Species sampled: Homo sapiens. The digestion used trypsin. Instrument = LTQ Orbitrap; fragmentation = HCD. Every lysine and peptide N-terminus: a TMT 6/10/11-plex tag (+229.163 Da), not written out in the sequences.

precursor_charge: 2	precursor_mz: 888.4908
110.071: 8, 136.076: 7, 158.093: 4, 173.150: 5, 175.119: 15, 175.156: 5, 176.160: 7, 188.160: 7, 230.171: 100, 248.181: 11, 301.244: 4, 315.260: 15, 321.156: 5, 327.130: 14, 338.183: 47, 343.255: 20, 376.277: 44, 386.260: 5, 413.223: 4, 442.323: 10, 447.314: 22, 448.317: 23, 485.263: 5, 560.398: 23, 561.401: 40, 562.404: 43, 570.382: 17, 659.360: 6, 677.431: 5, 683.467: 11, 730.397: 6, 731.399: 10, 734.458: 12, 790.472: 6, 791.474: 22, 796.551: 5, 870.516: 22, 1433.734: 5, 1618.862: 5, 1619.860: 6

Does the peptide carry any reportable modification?
No, nothing to report.

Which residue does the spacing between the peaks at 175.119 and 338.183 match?
The spacing of 163.064 matches tyrosine (Y), whose residue mass is 163.063.

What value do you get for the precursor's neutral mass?
Multiplying (m/z − 1.00728) by 2 gives a neutral mass of 1774.967 Da.

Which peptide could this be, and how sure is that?
IVQLLGQNEVDYR
Certainty: fairly confident, 90%

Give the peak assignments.
imm(Y) 136.076; y_1-NH3+ 158.093; y_1+ 175.119; intact tag 230.171; a_1+ 315.260; y_2-NH3+ 321.156; y_2+ 338.183; b_1+ 343.255; b_2+ 442.323; b_3+ 570.382; b_4+ 683.467; b_5+ 796.551; y_12+ 1433.734

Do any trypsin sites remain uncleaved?
No, none.

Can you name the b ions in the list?
b1, b2, b3, b4 and b5.